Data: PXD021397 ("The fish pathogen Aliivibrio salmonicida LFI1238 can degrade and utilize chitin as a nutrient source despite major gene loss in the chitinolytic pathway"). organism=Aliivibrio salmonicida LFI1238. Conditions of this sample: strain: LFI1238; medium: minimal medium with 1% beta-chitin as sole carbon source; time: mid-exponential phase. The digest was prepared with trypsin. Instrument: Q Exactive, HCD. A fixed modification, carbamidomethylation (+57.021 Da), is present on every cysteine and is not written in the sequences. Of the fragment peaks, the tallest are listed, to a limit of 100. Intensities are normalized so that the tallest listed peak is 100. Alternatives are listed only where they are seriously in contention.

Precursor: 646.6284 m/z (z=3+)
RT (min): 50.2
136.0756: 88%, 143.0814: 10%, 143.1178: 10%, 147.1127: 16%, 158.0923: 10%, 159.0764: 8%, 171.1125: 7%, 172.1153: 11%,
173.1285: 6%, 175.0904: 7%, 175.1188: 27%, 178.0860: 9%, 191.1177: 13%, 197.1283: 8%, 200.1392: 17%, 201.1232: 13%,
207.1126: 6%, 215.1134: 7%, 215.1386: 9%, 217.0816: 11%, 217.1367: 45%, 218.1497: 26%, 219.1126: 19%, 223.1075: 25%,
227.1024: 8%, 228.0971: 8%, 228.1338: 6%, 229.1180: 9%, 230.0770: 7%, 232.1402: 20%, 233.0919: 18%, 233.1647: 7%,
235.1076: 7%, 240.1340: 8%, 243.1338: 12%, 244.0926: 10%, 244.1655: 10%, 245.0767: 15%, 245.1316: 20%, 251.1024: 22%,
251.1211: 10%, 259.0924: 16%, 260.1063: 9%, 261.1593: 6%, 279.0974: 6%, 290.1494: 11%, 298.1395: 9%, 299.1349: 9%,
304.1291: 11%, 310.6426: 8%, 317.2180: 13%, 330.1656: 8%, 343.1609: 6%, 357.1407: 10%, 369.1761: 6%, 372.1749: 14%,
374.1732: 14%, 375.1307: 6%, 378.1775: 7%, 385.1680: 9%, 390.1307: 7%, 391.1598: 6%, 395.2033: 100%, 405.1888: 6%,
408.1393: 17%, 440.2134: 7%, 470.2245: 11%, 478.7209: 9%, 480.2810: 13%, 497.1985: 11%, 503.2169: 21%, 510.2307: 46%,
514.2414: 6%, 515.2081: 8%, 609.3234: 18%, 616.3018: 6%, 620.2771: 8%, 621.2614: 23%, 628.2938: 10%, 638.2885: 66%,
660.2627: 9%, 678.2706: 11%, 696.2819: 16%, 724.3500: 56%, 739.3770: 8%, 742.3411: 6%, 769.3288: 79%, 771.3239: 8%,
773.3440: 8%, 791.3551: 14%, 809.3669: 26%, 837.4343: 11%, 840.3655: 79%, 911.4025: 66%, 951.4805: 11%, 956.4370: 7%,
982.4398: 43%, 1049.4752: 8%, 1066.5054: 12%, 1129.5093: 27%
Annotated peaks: y1 175.1188, y2 232.1402, y3 395.2033, y4 510.2307, y5 638.2885, y6 769.3288, y6(2+) 385.1680, y7 840.3655, y8 911.4025, y9 982.4398, y10 1129.5093, b2 251.1024, b7 696.2819, b8 809.3669, b9 956.4370, y1-NH3 158.0923, y2-NH3 215.1134, y3-NH3 378.1775, y5-H2O 620.2771, y5-NH3 621.2614, y5-H2O(2+) 310.6426, b2-H2O 233.0919, b3-H2O 304.1291, b4-H2O 391.1598, b7-H2O 678.2706, b8-H2O 791.3551, a2 223.1075, int. AA 143.0814, int. SA 159.0764, int. FA-CO 191.1177, int. EI-CO 215.1386, int. SE 217.0816, int. FA 219.1126, int. IF-CO 233.1647, int. EI 243.1338, int. QD 244.0926, int. MQ 260.1063, int. IF 261.1593, int. DY 279.0974, int. FAA 290.1494, int. SEI 330.1656, int. MQD 375.1307, immonium Y 136.0756
Match: YSASASEIFAAAMQDYGR
Reliability: 99%
Molecular formula: C84H124N22O29S; Theoretical neutral mass: 1936.8625 Da; Backbone bonds with an ion: 12 of 17; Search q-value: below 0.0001; Protein: Tail-specific protease (prc, B6ELC6); Position in protein: 455-472; Protein's organism: Aliivibrio salmonicida; Order not fixed by the main ion series: Y1-S2, A3-E7
Probable co-eluting peptide: MLEEIGSLDNIDEYVAK [z=3] - y1 147.1127, y2 218.1497, b2 245.1316, y3 317.2180, b3 374.1732, y4 480.2810, b4 503.2169, y5 609.3234, b5 616.3018, y6 724.3500, y7 837.4343, y8 951.4805, y9 1066.5054